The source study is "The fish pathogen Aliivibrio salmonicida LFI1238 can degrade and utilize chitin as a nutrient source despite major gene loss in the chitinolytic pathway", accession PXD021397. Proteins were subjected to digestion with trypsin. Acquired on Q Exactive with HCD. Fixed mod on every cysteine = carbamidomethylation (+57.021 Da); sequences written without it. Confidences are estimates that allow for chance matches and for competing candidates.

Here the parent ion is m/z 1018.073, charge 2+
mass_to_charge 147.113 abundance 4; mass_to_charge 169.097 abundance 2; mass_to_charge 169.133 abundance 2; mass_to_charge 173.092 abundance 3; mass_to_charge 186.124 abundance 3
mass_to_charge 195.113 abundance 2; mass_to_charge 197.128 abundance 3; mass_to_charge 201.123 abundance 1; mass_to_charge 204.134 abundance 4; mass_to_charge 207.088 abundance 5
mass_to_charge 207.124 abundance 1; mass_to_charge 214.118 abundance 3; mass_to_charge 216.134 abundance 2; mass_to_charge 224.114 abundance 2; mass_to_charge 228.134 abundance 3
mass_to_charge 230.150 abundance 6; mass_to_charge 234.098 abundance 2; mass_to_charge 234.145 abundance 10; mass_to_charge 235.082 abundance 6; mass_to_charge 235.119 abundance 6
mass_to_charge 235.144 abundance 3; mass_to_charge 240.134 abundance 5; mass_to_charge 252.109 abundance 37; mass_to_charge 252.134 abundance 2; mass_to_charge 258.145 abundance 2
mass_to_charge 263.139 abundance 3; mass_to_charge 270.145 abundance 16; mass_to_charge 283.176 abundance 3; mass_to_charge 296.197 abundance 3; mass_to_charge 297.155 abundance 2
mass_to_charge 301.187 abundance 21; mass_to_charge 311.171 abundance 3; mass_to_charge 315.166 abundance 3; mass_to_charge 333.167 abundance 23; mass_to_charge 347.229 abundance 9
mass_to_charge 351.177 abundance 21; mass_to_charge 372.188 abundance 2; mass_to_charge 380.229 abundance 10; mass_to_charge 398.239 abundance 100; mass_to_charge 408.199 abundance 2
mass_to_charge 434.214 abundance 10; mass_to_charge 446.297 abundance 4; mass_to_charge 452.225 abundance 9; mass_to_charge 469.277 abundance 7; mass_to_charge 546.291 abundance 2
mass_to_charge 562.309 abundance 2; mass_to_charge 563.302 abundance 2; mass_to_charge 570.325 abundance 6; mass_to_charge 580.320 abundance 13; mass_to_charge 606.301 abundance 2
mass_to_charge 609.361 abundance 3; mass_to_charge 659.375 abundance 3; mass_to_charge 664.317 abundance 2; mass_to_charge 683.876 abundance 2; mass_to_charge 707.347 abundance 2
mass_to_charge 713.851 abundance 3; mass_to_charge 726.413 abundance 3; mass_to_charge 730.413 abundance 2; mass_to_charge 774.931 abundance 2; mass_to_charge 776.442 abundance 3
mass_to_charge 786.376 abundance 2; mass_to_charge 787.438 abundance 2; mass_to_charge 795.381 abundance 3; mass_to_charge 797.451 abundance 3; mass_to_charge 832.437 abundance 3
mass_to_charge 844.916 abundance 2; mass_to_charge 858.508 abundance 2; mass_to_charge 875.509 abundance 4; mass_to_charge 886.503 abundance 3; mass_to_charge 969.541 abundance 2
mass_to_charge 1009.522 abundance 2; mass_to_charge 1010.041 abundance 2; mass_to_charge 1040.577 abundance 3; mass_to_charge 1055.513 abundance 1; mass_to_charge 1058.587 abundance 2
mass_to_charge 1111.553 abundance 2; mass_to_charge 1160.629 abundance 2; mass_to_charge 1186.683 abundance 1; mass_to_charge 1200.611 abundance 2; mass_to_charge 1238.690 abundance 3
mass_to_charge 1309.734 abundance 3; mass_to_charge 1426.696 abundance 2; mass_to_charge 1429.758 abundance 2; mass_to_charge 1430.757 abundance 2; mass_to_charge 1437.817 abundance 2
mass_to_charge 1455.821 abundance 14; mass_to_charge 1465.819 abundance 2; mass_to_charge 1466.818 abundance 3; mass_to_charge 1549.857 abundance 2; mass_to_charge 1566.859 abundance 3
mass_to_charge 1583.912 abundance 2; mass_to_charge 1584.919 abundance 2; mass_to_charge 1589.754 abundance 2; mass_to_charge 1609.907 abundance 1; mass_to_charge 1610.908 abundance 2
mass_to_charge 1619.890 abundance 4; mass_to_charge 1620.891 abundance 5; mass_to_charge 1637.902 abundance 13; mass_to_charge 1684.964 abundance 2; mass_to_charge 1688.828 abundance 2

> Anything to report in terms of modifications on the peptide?
No, none.

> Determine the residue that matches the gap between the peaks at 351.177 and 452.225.
Gap: 101.048 | Match: threonine (T) | Residue mass: 101.048

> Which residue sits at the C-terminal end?
Lysine (K).

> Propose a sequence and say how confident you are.
1. HNVTKPVVSYIAGVTAPPGK	99%

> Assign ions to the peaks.
147.113: y1
204.134: y2
301.187: y3
398.239: y4
469.277: y5
570.325: y6
726.413: y8
797.451: y9
1160.629: y12
1455.821: y15
1583.912: y16
1684.964: y17
252.109: b2
351.177: b3
452.225: b4
580.320: b5
776.442: b7
875.509: b8
563.302: b10++
1238.690: b11
1309.734: b12
683.876: b13++
1465.819: b14
1566.859: b15
1637.902: b16
186.124: y2-H2O
283.176: y3-H2O
380.229: y4-H2O
1437.817: y15-H2O
234.098: b2-H2O
235.082: b2-NH3
333.167: b3-H2O
434.214: b4-H2O
562.309: b5-H2O
774.931: b15-H2O++
1619.890: b16-H2O
224.114: a2
1609.907: a16
169.097: internal AP
169.133: internal PV-CO
173.092: internal TA
195.113: internal PP
197.128: internal PV
201.123: internal VT
214.118: internal NV
228.134: internal AGV
230.150: internal TK
252.134: internal PPG
270.145: internal TAP
296.197: internal PVV
297.155: internal NVT-H2O
315.166: internal NVT
546.291: internal PVVSY
659.375: internal PVVSYI
1466.818: b14 isotope
1584.919: y16 isotope
1610.908: a16 isotope
1620.891: b16-H2O isotope
Probable second peptide in the scan: GSINPHTKFESEVYVLSK, 2+, precursor 1018.03. Ions: y2 234.145, b3 258.145, y3 347.229, b4 372.188, y4 446.297, b6 606.301, y5 609.361, b7 707.347, b10 1111.553, y10 1200.611, b13 1426.696, y12 1429.758, b14 1589.754, b15 1688.828